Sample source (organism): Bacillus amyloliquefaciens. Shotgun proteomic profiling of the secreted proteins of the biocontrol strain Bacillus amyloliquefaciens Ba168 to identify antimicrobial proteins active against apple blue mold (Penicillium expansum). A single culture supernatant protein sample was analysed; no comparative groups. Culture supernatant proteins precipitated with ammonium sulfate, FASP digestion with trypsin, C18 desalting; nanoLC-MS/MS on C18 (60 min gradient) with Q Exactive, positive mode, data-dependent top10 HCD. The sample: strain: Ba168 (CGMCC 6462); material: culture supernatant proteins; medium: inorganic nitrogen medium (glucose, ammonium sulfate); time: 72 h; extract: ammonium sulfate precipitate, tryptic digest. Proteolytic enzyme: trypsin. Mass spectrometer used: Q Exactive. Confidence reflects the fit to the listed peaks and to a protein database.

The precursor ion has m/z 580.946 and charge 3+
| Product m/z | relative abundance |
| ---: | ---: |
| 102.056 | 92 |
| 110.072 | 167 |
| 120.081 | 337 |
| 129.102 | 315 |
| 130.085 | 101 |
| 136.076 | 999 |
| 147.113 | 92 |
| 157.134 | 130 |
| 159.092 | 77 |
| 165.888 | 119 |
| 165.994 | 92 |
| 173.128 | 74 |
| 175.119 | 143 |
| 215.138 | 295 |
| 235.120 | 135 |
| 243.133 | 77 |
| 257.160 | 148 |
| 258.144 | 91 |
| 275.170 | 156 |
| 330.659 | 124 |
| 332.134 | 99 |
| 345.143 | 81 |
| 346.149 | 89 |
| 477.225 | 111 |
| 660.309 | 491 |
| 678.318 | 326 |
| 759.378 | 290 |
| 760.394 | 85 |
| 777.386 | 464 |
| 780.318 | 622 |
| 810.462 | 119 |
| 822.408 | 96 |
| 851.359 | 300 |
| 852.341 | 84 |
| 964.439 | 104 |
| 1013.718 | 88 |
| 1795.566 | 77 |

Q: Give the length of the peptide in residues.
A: It has 17 residues.

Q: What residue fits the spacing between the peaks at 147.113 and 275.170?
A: Here the gap is 128.057, a match for glutamine (Q) with its residue mass of 128.059.

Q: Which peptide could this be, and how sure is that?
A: HPDAGVTVLAGDMSDQK
Match probability: 99%
Could also be: nothing close

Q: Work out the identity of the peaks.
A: 110.072 H immonium, 129.102 y1-18, 130.085 y1-17, 147.113 y1, 235.120 b2, 257.160 y2-18, 258.144 y2-17, 275.170 y2, 330.659 b7-18^2+, 332.134 b3-18, 477.225 y4, 660.309 b7-18, 678.318 b7, 759.378 b8-18, 777.386 b8, 780.318 y7, 851.359 y8, 964.439 y9

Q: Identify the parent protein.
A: SDR family oxidoreductase (PV946_06950, A0AAP3YD32), residues 51 to 67.